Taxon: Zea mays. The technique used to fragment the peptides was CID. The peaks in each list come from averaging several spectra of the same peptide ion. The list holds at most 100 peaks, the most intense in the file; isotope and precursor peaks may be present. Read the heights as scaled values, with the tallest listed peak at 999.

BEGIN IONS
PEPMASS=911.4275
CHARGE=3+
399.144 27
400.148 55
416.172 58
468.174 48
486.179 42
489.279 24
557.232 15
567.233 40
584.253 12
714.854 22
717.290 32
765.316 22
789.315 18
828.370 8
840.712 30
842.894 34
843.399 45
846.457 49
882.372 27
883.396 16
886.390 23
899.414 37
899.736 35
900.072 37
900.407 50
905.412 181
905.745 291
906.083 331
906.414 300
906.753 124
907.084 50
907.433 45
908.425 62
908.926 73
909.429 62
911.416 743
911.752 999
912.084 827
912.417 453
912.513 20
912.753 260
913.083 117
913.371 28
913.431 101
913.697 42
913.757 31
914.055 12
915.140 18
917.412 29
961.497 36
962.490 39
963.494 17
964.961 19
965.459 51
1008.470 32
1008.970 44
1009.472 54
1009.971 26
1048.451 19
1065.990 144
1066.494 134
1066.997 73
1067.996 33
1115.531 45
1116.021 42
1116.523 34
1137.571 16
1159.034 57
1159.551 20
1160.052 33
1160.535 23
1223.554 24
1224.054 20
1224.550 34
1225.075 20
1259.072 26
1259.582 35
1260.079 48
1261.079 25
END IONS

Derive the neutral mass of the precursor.
2731.261 Da. Working: subtract the proton mass 1.00728 from the m/z, then multiply by 3.

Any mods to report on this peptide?
None.

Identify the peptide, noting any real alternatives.
QSAESVDSIMQESHELDGTTVVVDR
Reliability: 99%
Alternative assignments: none

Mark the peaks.
- 399.144: b(4)-NH3
- 416.172: b(4)
- 486.179: b(5)-NH3
- 584.253: b(6)-H2O
- 717.290: b(7)
- 765.316: b(14)++
- 842.894: y(15)++
- 843.399: y(15)++ 13C
- 846.457: y(8)
- 886.390: b(16)++
- 899.414: b(9)-H2O
- 905.412: parent-H2O+++
- 905.745: parent-H2O+++ 13C
- 906.083: parent-H2O+++ 13C2
- 906.414: parent-H2O+++ 13C3
- 908.425: y(16)++
- 908.926: y(16)++ 13C
- 909.429: y(16)++ 13C2
- 911.416: parent+++
- 911.752: parent+++ 13C
- 912.084: parent+++ 13C2
- 912.417: parent+++ 13C3
- 917.412: b(9)
- 961.497: y(9)
- 962.490: y(9) 13C
- 963.494: y(9) 13C2
- 964.961: y(17)++
- 1008.470: y(18)++
- 1008.970: y(18)++ 13C
- 1009.472: y(18)++ 13C2
- 1009.971: y(18)++ 13C3
- 1048.451: b(10)
- 1065.990: y(19)++
- 1066.494: y(19)++ 13C
- 1066.997: y(19)++ 13C2
- 1115.531: y(20)++
- 1116.021: y(20)++ 13C
- 1116.523: y(20)++ 13C2
- 1159.034: y(21)++
- 1159.551: y(21)++ 13C
- 1160.052: y(21)++ 13C2
- 1160.535: y(21)++ 13C3
- 1223.554: y(22)++
- 1224.054: y(22)++ 13C
- 1224.550: y(22)++ 13C2
- 1259.072: y(23)++
- 1259.582: y(23)++ 13C
- 1260.079: y(23)++ 13C2

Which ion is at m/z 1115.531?
m/z 1115.531 is y(20)++: the last 20 residues (VDSIMQESHELDGTTVVVDR), charge 2+.

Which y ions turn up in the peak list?
y8, y9, y15, y16, y17, y18, y19, y20, y21, y22 and y23.

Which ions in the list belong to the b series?
b4, b7, b9, b10, b14 and b16.